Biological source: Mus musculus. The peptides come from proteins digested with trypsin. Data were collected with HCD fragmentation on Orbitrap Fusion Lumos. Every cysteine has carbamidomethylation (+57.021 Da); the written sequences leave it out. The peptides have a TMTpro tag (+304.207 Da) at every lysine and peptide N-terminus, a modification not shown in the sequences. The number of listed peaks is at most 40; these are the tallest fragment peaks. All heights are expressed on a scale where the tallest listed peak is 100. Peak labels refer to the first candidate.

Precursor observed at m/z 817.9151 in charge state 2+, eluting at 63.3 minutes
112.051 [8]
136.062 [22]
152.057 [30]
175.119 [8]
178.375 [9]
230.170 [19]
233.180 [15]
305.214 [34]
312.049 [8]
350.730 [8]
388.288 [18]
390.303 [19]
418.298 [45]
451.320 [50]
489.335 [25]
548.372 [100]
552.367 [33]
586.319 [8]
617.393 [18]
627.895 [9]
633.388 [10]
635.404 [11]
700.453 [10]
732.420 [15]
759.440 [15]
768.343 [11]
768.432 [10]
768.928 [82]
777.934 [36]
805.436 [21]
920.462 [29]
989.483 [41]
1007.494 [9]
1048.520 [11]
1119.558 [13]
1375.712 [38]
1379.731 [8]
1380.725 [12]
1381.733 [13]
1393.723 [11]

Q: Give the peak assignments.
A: y1 at 451.320; y2 at 548.372; b1 at 418.298; b2 at 489.335; b4 at 633.388; b6 at 805.436; b7 at 920.462; y3-H3PO4 at 617.393; y4-H3PO4 at 732.420; y8-H3PO4 at 1048.520; y9-H3PO4 at 1119.558; b8-H3PO4 at 989.483; a1 at 390.303; precursor-H3PO4^2+ at 768.928; cleaved tag at 305.214

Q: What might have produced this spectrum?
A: LAGSGDDS(+79.97)PK
How sure: confident, 99%

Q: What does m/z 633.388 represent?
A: At m/z 633.388: b4, corresponding to the first 4 residues (LAGS), charge 1+.

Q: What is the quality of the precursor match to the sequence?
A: The calculated value is m/z 817.9178, and the resulting error is -3.2 ppm.